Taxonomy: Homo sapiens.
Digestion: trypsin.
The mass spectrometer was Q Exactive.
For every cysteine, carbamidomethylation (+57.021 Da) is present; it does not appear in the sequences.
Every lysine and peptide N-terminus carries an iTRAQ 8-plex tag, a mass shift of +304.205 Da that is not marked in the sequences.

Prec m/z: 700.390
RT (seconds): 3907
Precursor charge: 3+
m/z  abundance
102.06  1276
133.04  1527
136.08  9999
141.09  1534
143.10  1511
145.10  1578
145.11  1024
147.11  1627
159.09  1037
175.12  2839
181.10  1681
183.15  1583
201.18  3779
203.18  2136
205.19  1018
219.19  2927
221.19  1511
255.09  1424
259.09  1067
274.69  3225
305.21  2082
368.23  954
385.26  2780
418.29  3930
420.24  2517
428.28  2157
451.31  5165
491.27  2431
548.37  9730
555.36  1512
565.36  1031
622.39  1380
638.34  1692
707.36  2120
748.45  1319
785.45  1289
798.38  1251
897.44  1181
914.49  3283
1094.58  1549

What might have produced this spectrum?
LFGYEPTIYYPK [very high, 99%]

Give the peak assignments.
102.06 (imm. E), 136.08 (imm. Y), 274.69 (y(2)^2+), 305.21 (cleaved tag), 418.29 (b(1)), 451.31 (y(1)), 548.37 (y(2)), 565.36 (b(2)), 622.39 (b(3)), 785.45 (b(4)), 914.49 (b(5)), 1094.58 (b(7)-18)

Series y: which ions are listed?
y1 and y2.

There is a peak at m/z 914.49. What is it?
That peak, m/z 914.49, is b(5): the first 5 residues (LFGYE), charge 1+.

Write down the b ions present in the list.
b1, b2, b3, b4 and b5.

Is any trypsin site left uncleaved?
No missed sites.